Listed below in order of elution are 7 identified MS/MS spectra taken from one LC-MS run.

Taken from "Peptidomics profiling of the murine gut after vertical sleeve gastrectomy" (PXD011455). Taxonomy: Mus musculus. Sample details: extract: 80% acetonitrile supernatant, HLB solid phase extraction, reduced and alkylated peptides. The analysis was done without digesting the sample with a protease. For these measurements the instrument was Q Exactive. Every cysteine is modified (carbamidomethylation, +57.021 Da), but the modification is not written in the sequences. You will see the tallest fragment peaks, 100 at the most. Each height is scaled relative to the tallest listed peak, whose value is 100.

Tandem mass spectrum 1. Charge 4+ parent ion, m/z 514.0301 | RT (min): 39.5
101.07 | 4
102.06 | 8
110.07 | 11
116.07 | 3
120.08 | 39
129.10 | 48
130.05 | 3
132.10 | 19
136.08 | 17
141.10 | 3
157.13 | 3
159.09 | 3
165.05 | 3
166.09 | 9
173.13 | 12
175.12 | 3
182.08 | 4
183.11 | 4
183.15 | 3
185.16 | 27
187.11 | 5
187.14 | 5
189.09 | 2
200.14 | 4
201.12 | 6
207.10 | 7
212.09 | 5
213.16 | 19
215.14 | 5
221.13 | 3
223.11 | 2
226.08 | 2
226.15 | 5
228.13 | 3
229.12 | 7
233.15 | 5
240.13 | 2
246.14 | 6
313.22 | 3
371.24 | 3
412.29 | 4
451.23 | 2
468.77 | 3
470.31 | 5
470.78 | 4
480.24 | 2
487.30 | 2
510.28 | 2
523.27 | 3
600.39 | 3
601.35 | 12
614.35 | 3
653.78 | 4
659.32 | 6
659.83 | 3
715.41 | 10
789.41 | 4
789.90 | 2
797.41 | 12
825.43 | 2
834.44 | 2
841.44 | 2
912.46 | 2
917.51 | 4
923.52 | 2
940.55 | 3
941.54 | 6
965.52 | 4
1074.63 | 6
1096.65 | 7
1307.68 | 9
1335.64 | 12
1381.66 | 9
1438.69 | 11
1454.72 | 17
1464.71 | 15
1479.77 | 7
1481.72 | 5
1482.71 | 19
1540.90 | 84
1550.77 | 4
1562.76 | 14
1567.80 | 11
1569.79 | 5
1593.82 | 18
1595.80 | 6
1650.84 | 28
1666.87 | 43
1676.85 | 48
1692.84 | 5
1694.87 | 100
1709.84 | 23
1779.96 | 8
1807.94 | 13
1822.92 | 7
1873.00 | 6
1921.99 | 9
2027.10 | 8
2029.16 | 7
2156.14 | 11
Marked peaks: y1 (132.10), y2 (246.14), b2 (213.16), b8 (965.52), b13 (1479.77), b14 (1593.82), b14++ (797.41), b15 (1694.87), b16 (1807.94), b17 (1921.99), y2-H2O (228.13), y2-NH3 (229.12), y14-H2O++ (789.90), y16-H2O (1822.92), y16-NH3++ (912.46), b15-H2O (1676.85), a2 (185.16), a15 (1666.87), a16 (1779.96), immonium H (110.07), immonium F (120.08)
Assignment: VLFPRHTNATARDNTINL, probability 0.90
Monoisotopic mass: 2052.0865 Da
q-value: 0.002
Protein match: Actin-related protein 2/3 complex subunit 2 (Arpc2, Q9CVB6)
Species: Mus musculus

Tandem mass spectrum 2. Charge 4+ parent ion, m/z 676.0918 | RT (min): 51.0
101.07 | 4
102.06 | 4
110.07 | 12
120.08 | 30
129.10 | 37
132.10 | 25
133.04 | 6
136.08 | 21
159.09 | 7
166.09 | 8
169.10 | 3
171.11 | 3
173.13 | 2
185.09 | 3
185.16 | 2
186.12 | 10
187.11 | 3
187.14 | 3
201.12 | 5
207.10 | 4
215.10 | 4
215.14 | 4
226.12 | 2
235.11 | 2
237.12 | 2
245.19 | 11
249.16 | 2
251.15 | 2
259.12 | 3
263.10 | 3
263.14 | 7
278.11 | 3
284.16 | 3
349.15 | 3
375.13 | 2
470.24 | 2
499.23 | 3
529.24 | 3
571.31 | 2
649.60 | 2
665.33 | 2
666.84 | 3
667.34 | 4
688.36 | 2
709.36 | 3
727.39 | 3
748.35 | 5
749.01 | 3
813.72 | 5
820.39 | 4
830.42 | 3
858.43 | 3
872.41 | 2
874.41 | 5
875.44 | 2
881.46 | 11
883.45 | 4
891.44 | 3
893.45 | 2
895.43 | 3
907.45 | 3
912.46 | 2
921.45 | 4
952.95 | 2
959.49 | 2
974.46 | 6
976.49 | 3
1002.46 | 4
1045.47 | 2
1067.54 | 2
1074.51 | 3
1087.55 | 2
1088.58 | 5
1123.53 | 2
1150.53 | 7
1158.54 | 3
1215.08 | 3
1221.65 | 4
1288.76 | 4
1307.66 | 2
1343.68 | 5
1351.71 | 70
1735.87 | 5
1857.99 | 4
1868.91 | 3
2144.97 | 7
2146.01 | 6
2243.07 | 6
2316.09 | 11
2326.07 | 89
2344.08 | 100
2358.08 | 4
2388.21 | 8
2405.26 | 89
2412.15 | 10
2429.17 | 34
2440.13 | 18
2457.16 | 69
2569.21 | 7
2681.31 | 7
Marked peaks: y1 (132.10), y2 (245.19), b2 (215.10), b3 (375.13), b9 (1045.47), b18 (2146.01), b19 (2243.07), b19+++ (748.35), b20 (2344.08), b21 (2457.16), b20-H2O (2326.07), b21-NH3 (2440.13), a2 (187.11), a20 (2316.09), a21 (2429.17), immonium E (102.06), immonium C(cam) (133.04), immonium Y (136.08)
Assignment: VDCTAERNVCSKYSVRGYPTLLL, probability 0.90
Monoisotopic mass: 2700.3364 Da
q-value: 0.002
Protein match: Thioredoxin domain-containing protein 5 (Txndc5, Q91W90)
Species: Mus musculus

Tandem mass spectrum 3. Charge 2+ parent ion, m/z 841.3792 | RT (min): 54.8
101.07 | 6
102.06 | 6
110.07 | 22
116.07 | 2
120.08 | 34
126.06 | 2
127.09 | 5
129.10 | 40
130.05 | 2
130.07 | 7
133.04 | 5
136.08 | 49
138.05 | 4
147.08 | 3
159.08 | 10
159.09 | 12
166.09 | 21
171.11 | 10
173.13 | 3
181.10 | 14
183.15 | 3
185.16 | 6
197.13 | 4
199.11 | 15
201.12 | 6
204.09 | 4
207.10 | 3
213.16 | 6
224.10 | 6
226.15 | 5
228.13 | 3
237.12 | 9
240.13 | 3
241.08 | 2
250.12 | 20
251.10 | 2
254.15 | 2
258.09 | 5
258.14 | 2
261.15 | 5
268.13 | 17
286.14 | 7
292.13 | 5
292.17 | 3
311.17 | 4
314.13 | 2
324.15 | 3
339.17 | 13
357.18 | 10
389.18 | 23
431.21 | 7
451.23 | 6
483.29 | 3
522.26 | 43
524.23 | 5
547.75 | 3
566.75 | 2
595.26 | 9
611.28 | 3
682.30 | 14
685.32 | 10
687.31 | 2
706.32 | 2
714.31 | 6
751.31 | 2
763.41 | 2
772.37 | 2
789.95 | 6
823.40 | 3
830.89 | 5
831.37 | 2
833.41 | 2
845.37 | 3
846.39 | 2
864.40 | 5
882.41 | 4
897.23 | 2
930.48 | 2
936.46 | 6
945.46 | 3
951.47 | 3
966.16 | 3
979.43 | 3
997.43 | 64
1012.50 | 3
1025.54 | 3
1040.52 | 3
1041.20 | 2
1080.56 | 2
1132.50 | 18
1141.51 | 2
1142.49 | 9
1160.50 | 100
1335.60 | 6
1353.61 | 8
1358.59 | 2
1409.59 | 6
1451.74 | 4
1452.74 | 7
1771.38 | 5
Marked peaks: y1 (166.09), y2 (237.12), y3 (324.15), y5 (522.26), y6 (685.32), b4 (524.23), b5 (595.26), b6 (682.30), b8 (882.41), b9 (997.43), b10 (1160.50), b12 (1358.59), b7-H2O (751.31), b8-H2O (864.40), b9-H2O (979.43), b10-H2O (1142.49), b13-H2O++ (714.31), a10 (1132.50), internal AS (159.08), internal PT-CO (171.11), internal SL-CO (173.13), internal PT-H2O (181.10), internal PT (199.11), internal SL (201.12), internal PTS-H2O (268.13), internal PTS (286.14), internal PTSA (357.18), immonium E (102.06), immonium H (110.07), immonium F (120.08), immonium Y (136.08), immonium W (159.09)
Assignment: WEAHASSLDYPTSAF, probability 0.98
Monoisotopic mass: 1680.7420 Da
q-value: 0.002

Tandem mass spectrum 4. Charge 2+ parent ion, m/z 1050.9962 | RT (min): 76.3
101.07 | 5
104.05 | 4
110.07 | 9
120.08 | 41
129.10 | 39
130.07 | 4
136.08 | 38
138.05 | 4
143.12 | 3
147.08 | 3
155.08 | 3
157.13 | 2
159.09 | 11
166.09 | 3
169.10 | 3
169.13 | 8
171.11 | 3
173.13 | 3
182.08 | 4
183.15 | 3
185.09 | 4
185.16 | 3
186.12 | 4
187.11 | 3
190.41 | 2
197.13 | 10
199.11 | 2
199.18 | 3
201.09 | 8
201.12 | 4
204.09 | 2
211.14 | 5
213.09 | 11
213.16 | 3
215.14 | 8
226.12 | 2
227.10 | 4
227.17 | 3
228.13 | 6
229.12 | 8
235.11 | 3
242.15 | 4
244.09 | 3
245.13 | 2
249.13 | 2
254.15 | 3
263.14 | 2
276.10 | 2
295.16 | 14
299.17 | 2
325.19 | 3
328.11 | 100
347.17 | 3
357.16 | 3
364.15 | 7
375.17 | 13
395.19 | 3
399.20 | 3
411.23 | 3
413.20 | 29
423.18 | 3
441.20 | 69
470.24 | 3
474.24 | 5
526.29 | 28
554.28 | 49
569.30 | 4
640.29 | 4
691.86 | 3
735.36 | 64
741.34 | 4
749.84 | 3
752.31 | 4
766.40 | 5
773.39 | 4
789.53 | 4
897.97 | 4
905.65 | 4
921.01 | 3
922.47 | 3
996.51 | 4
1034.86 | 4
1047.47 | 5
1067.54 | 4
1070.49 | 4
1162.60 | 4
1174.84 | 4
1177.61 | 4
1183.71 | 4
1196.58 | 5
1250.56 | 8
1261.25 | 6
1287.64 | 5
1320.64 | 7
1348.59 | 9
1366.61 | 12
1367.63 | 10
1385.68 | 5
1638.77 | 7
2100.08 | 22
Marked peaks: y1 (182.08), y2 (295.16), y6 (735.36), b2 (187.11), b4 (375.17), b5 (474.24), b11 (1047.47), b14 (1366.61), b2-H2O (169.10), b4-H2O (357.16), b13-NH3 (1250.56), b14-H2O (1348.59), a4 (347.17), internal GVP (254.15), internal SMG (276.10), internal PDD (328.11), internal PDDL (441.20), internal PDDLL (554.28), immonium M (104.05), immonium Y (136.08)
Assignment: VSMGVISDGNSYGVPDDLLY, probability 0.90
Monoisotopic mass: 2099.9721 Da
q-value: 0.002
Protein match: Malate dehydrogenase, cytoplasmic (Mdh1, P14152)
Species: Mus musculus

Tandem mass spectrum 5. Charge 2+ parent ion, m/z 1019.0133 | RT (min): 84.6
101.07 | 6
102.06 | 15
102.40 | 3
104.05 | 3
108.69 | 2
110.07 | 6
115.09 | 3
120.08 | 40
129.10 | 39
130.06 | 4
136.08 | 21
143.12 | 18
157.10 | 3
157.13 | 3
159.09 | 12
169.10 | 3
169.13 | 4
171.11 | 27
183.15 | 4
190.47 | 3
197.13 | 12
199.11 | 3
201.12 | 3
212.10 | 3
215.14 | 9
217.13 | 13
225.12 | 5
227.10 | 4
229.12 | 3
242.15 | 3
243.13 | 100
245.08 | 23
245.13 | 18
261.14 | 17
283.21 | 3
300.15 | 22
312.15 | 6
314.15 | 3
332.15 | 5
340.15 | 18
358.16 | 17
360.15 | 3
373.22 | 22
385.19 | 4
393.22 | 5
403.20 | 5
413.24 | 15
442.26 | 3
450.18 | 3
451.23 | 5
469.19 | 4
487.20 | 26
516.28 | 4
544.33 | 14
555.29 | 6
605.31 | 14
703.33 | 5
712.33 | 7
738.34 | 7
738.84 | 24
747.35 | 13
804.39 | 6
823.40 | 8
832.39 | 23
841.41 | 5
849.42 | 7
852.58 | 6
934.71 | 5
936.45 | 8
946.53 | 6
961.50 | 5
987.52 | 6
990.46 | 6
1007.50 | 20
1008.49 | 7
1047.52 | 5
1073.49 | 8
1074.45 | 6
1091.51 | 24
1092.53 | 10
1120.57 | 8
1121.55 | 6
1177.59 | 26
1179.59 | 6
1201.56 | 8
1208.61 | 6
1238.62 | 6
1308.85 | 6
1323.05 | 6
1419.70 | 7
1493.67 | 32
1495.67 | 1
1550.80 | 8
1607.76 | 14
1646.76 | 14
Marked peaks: y2 (261.14), y5 (544.33), y9 (946.53), y14 (1550.80), b2 (245.08), b3 (358.16), b4 (487.20), b8 (990.46), b9 (1091.51), b13 (1493.67), b13++ (747.35), b15++ (832.39), y2-H2O (243.13), y4-H2O (413.24), b3-H2O (340.15), b4-H2O (469.19), b7-H2O (841.41), b9-H2O (1073.49), b12-NH3++ (703.33), b13-H2O++ (738.34), b13-NH3++ (738.84), b15-NH3 (1646.76), b15-H2O++ (823.40), a1 (102.06), internal IG-CO (143.12), internal IG (171.11), internal TP (199.11), internal DL-CO (201.12), internal PF-CO (217.13), internal EP (227.10), internal DL (229.12), internal AIG (242.15), internal PF (245.13), internal GLE (300.15), internal PFK (373.22), internal PFSA (403.20), internal PFSAI (516.28), internal PFKMT (605.31), immonium M (104.05), immonium F (120.08)
Assignment: EDLEPFKMTPFSAIGLEL, probability 0.90
Monoisotopic mass: 2036.0176 Da
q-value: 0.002
Protein match: Calnexin (Canx, P35564)
Species: Mus musculus

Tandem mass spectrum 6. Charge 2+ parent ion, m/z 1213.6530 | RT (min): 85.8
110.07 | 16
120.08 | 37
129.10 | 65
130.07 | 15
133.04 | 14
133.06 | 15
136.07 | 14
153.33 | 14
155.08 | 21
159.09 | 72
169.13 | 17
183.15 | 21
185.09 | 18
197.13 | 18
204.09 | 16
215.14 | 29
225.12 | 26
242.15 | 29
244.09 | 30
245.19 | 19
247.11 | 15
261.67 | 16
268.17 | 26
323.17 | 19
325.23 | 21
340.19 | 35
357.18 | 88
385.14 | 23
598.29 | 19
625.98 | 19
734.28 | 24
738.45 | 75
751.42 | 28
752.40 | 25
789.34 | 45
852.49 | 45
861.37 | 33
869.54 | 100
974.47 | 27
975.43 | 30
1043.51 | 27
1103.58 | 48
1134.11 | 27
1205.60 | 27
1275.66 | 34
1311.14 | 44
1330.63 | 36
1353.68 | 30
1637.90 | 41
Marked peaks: y2 (245.19), y8 (869.54), b2 (242.15), b3 (357.18), b7 (789.34), b8 (975.43), b11 (1330.63), b2-NH3 (225.12), internal PNK (340.19), immonium Y (136.07), immonium W (159.09)
Assignment: IQDPDGYWIEILNPNKIATII, probability 0.90
Monoisotopic mass: 2425.2893 Da
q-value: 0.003
Protein match: Lactoylglutathione lyase (Glo1, Q9CPU0)
Species: Mus musculus

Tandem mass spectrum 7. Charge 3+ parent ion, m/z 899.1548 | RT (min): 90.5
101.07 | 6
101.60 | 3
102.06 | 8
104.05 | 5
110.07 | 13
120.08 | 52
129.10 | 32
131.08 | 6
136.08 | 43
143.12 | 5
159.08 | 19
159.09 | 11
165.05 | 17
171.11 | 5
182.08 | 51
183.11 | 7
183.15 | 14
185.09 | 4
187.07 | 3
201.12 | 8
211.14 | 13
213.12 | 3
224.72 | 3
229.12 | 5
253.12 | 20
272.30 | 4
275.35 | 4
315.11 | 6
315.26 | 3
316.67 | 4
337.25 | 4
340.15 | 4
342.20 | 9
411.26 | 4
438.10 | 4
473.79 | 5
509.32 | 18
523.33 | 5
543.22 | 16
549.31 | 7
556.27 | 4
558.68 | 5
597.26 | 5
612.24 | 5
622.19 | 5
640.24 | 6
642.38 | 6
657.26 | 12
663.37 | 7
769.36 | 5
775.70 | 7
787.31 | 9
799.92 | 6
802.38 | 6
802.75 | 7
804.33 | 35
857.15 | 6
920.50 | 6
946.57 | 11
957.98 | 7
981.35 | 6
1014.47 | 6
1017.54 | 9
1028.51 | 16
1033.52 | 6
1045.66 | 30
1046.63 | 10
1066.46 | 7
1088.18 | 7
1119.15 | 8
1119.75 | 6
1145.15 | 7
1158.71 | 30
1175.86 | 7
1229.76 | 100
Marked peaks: y1 (182.08), y2 (253.12), y3 (340.15), y6 (663.37), b2 (229.12), b3 (342.20), b8 (946.57), b8++ (473.79), b9 (1045.66), b9++ (523.33), b10 (1158.71), b11 (1229.76), a2 (201.12), internal SA-CO (131.08), internal SA (159.08), internal PL-CO (183.15), internal PL (211.14), internal PGC (315.11), internal PGCLD (543.22), immonium Q (101.07), immonium H (110.07), immonium F (120.08), immonium Y (136.08)
Assignment: LDLLLIHQVLAPGCLDNFPLLSAY, probability 0.90
Monoisotopic mass: 2694.4455 Da
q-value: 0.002